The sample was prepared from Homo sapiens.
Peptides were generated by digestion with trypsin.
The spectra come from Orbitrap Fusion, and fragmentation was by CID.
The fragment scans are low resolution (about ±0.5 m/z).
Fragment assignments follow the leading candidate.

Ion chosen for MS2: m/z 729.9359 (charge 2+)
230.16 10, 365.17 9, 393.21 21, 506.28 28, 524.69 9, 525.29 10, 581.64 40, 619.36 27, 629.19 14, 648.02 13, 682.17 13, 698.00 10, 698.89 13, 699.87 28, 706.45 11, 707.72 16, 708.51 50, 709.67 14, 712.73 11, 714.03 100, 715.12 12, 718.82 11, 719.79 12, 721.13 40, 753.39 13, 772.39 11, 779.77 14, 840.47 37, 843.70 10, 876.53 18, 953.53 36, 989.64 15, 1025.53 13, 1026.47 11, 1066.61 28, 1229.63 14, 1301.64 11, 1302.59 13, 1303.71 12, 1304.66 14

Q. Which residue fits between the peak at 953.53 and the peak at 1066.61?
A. Difference 113.08, in line with leucine or isoleucine (L/I) (residue mass 113.08).

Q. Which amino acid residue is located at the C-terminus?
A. Arginine, i.e. R.

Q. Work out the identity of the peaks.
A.
753.39 y7
840.47 y8 +S
953.53 y9 +L
1066.61 y10 +L
393.21 b1 +[+229.1629]-Y
506.28 b2 +L
619.36 b3 +L
706.45 b4 +S
876.53 b6 +AV
989.64 b7 +L
365.17 a1
721.13 prec-H2O(2+)

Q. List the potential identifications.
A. [+229.1629]-YLLSAVLTGHR, 0.99

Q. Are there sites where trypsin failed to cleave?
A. No site was missed.

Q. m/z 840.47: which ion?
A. At m/z 840.47 the ion is y8, which denotes the last 8 residues (SAVLTGHR), charge 1+.

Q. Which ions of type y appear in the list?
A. y7, y8, y9 and y10.